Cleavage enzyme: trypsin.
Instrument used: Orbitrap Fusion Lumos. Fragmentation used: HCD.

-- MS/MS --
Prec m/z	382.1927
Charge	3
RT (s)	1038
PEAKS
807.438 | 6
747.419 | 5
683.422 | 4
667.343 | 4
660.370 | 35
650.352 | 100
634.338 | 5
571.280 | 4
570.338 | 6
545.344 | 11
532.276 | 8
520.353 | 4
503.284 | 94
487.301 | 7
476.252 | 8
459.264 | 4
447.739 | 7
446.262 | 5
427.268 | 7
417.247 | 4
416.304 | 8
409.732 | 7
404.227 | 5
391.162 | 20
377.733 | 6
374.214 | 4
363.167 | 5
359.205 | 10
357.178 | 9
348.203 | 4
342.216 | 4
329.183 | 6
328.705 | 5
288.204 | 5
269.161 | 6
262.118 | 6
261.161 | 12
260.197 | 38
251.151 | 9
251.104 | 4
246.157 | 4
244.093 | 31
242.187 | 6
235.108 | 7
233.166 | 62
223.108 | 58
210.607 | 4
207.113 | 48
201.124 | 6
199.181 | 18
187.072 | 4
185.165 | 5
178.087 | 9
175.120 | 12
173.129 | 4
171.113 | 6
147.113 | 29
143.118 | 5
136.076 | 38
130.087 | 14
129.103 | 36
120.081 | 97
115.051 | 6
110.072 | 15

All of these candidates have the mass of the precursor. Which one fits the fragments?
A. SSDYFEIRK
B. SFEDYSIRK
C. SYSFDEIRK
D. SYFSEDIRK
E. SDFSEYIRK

C. Compare the matched b and y ions: 3 for A, 3 for B, 8 for C, 5 for D and 2 for E.

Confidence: probable
Peak annotations: 120.081 [imm(F)] | 223.108 [a2] | 136.076 [imm(Y)] | 129.103 [y1-18] | 660.370 [y5] | 147.113 [y1] | 130.087 [y1-17] | 545.344 [y4] | 416.304 [y3] | 447.739 [y7^2] | 807.438 [y6] | 404.227 [y6^2] | 251.104 [b2]
Likely interfering peptide: LIVALM[+15.9949]KPSR [z=3] - 175.120 [y1] | 359.205 [y3] | 487.301 [y4] | 634.338 [y5] | 747.419 [y6]